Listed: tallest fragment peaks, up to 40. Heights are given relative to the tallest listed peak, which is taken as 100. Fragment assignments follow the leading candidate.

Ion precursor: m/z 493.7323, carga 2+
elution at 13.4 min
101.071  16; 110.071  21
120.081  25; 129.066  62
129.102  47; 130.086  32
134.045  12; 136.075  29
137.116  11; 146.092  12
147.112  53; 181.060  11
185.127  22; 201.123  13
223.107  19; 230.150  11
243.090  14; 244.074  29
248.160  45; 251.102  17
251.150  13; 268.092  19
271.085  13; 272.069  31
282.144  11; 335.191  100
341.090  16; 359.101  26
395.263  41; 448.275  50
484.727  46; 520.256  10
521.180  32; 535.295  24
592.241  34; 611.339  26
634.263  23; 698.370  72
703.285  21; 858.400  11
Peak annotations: 147.112: y1+ +K, 248.160: y2+ +T, 335.191: y3+ +S, 448.275: y4+ +I, 611.339: y5+ +Y, 698.370: y6+ +S, 858.400: y7+ +C(cam), 129.102: y1-H2O+, 130.086: y1-NH3+, 230.150: y2-H2O+, 271.085: b2-H2O+, 272.069: b2-NH3+, 359.101: b3-NH3+, 521.180: b4-H2O+, 634.263: b5-H2O+, 101.071: a1+, 484.727: p-H2O++, 201.123: internal IS, 223.107: internal SY-CO, 251.102: internal SY, 136.075: imm Y
What it could be:
1) QC(cam)SYISTK | very strong
Modifications: carbamidomethylation on C2
Error: -3.9 ppm
Explained intensity: 64%
Protein: KAT8 regulatory NSL complex subunit 2 (KANSL2, Q9H9L4)
Stretches of unproven order: none

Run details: Sample species: Homo sapiens. Conditions of this sample: strain: HEK293; material: cells; extract: total proteome; method: SILAC labelling; fraction: 03. Enzyme: trypsin. Fragmentation by HCD.